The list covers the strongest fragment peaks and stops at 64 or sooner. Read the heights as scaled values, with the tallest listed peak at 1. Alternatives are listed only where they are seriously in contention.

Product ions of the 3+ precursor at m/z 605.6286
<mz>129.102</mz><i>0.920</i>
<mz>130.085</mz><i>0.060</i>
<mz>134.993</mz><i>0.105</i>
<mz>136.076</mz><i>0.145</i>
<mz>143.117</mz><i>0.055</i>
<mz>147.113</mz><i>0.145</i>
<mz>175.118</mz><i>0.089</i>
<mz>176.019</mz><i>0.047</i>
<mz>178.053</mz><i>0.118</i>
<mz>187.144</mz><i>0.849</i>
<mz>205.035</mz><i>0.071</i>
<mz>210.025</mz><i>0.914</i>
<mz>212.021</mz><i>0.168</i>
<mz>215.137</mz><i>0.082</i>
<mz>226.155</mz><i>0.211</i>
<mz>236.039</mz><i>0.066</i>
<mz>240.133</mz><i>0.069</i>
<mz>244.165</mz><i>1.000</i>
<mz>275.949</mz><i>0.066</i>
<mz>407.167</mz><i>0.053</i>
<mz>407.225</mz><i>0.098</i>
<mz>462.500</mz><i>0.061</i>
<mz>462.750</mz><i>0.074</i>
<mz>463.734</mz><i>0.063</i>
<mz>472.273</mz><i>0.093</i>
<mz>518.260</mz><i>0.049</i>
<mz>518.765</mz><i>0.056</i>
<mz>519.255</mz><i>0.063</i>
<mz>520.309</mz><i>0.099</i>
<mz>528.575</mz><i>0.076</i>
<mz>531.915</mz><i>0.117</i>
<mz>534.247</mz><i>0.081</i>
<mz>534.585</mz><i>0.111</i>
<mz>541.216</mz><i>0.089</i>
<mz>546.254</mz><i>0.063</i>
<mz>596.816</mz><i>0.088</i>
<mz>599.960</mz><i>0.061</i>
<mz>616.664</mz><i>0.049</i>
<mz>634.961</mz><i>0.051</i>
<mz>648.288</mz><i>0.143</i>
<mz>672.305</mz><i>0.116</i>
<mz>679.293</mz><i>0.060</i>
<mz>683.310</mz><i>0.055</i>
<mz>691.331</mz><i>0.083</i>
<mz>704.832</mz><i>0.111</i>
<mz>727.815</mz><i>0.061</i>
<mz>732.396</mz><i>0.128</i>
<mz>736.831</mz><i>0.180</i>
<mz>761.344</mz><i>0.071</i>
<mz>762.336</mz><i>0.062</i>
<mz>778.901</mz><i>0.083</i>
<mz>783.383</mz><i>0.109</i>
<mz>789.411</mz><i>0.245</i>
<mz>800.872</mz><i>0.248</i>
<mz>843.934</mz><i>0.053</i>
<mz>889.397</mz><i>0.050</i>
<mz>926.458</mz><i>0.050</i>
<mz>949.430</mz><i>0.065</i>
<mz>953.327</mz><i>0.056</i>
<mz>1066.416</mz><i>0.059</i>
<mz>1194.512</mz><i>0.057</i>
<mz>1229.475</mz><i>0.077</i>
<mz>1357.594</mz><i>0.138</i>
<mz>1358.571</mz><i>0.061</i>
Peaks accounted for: 244.165 (y2) | 129.102 (y1-H2O) | 187.144 (a2) | 800.872 (y14(2+)) | 789.411 (y7) | 226.155 (y2-H2O) | 736.831 (y13(2+)) | 136.076 (immonium Y) | 147.113 (y1) | 648.288 (b12(2+)) | 732.396 (y6) | 672.305 (y12(2+)) | 534.585 (y14(3+) isotope) | 704.832 (b13(2+)) | 520.309 (y4) | 407.225 (y3) | 472.273 (b4) | 215.137 (b2) | 534.247 (y14(3+)) | 761.344 (b7) | 463.734 (y8(2+)) | 519.255 (y9-NH3(2+)) | 727.815 (y13-H2O(2+)) | 599.960 (prec-NH3(3+)) | 130.085 (y1-NH3) | 518.765 (y9-H2O(2+)) | 407.167 (int. HGPD) | 926.458 (y8) | 889.397 (b8)
Peptide: TLKEACDQHGPDLYPK
Posterior probability: 0.80
Other candidates: TLKEACDQHGPDIYPK (confidence 0.20)

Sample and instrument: Organisms in this study: Homo sapiens and Mus musculus. Peptides were generated by digestion with trypsin. Tandem mass spectra were obtained on Q Exactive.